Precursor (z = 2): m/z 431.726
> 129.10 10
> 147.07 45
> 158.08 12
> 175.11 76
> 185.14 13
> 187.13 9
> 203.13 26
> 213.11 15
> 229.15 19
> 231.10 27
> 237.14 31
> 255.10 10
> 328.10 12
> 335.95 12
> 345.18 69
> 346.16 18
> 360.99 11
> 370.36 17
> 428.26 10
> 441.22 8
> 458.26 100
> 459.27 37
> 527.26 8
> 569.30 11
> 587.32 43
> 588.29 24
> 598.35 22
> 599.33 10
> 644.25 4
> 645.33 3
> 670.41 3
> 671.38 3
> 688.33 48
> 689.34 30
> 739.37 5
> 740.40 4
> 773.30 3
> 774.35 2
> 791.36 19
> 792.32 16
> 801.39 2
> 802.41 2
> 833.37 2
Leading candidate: ACTELGIR (0.99)
Mods: none | Calculated mass: 861.4378 Da | Bond coverage: 6 of 7 | Measured neutral mass: 861.437 Da | Residues whose order the peaks leave open: G6-I7
Explained peaks: y4 = 458.26, y1 = 175.11, y3 = 345.18, y6 = 688.33, a2 = 147.07, y5 = 587.32, y4 M+1 = 459.27, y7 = 791.36, y1-NH3 = 158.08, y3-NH3 = 328.10, y5-H2O = 569.30, y4-NH3 = 441.22, y7-H2O = 773.30

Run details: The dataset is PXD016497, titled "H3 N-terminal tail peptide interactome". Sample: Xenopus laevis. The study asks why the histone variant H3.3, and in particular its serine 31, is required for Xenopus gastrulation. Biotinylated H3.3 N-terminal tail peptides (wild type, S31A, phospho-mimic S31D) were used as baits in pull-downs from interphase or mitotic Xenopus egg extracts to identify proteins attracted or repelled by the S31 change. Streptavidin beads carrying biotinylated H3.3 tail peptides incubated with interphase or mitotic egg extracts, washed, on-bead trypsin/LysC digestion, C18 StageTip desalting; RSLCnano nanoLC coupled to an Orbitrap Fusion Tribrid; Sequest HF search (Proteome Discoverer). Experimental condition: material: egg extract; extract: biotinylated H3.3 N-terminal tail peptide pull-down, streptavidin beads. enzyme=trypsin. Fragmentation type: HCD. Low-resolution MS/MS; allow 0.5 m/z on fragment masses.